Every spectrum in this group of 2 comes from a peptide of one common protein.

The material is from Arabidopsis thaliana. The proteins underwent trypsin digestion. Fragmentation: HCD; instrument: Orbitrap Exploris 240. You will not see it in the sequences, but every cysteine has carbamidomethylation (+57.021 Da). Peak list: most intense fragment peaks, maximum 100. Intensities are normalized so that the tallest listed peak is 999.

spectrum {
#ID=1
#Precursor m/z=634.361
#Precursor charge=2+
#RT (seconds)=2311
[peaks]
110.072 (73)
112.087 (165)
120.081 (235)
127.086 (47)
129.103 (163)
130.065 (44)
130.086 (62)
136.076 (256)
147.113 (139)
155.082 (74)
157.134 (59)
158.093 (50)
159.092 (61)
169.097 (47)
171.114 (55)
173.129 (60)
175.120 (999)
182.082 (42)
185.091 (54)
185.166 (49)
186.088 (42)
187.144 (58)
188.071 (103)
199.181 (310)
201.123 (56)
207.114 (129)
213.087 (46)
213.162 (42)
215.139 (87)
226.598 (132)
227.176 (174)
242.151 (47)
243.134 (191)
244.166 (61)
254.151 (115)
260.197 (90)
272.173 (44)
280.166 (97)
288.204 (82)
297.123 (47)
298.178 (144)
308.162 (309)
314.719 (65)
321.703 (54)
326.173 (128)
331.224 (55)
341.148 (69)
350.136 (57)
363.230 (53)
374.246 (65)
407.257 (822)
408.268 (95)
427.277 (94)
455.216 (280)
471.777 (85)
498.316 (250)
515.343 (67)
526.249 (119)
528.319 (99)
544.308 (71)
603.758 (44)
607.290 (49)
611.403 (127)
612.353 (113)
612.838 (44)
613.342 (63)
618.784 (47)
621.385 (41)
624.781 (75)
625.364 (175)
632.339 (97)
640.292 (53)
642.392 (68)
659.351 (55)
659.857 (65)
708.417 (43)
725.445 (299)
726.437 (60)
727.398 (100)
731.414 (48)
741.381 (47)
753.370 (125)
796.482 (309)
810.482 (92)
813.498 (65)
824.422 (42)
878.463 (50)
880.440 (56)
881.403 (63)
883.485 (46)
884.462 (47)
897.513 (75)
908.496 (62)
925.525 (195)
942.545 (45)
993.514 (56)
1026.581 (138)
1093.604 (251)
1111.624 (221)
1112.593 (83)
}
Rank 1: [Gln->pyro-Glu]-QTIEANLALRR
Reliability: 99%
Other possibilities: none found
Labelled peaks:
imm(R-17): 112.087
y1-17: 158.093
y1: 175.120
a2: 185.091
internal-AN: 186.088
internal-TI-28: 187.144
b2: 213.087
internal-TI: 215.139
internal-IE: 243.134
a3: 298.178
b3-18: 308.162
y5(2+): 314.719
b3: 326.173
y2: 331.224
y6-17(2+): 363.230
y7(2+): 407.257
y3-17: 427.277
b4: 455.216
y8(2+): 471.777
y4-17: 498.316
y4: 515.343
b5: 526.249
y9(2+): 528.319
y5-17: 611.403
precursor-18(2+): 625.364
b6: 640.292
y6-17: 725.445
b7: 753.370
y7-17: 796.482
y7: 813.498
b8: 824.422
y8-17: 925.525
y8: 942.545
b10: 1093.604

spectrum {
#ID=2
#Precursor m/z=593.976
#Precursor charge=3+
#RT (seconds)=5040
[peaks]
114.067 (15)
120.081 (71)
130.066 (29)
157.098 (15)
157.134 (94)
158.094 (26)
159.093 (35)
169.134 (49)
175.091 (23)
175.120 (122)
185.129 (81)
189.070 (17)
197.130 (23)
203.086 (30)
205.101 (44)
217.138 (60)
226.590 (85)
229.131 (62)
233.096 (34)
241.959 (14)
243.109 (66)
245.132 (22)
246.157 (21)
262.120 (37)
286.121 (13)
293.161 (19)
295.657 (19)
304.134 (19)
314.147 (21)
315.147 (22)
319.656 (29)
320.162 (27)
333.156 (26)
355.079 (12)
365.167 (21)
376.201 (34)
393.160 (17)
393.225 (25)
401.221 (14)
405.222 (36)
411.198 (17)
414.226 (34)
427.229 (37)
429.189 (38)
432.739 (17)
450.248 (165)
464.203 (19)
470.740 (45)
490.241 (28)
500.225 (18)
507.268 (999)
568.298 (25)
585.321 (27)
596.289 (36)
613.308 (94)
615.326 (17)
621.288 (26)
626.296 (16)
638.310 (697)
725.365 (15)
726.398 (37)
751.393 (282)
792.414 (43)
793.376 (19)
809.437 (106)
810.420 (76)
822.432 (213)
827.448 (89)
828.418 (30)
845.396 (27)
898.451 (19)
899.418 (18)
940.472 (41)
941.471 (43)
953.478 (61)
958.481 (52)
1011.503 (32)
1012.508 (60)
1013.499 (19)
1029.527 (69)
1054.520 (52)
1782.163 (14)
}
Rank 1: LANQWLTMALMGGFAR
Reliability: 99%
Other possibilities: none found
Labelled peaks:
imm(F): 120.081
a2: 157.134
y1-17: 158.094
imm(W): 159.093
internal-MA-28: 175.091
y1: 175.120
b2: 185.129
internal-MG: 189.070
internal-MA: 203.086
internal-TM-28: 205.101
internal-LM-28: 217.138
y2-17: 229.131
internal-TM: 233.096
internal-NQ: 243.109
internal-LM: 245.132
y2: 246.157
internal-GGF: 262.120
internal-TMA-18: 286.121
internal-TMA: 304.134
internal-ANQ: 314.147
internal-QW: 315.147
y6(2+): 319.656
internal-GGFA: 333.156
y7(2+): 376.201
internal-MGGF: 393.160
y3: 393.225
internal-WLT: 401.221
b4: 427.229
internal-NQW: 429.189
y4: 450.248
y5-17: 490.241
internal-ANQW: 500.225
y5: 507.268
b5-17: 596.289
b5: 613.308
y6-17: 621.288
y6: 638.310
b6: 726.398
y7: 751.393
b7-18: 809.437
b7-17: 810.420
y8: 822.432
b7: 827.448
b8-18: 940.472
b8-18 iso1: 941.471
y9: 953.478
b8: 958.481
b9-18: 1011.503
b9: 1029.527
y10: 1054.520

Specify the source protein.
ATP synthase epsilon chain, chloroplastic (atpE, P09468).

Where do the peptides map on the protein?
LANQWLTMALMGGFAR (53-68), QTIEANLALRR (111-121).

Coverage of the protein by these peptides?
27 of 132 amino acid residues (20%).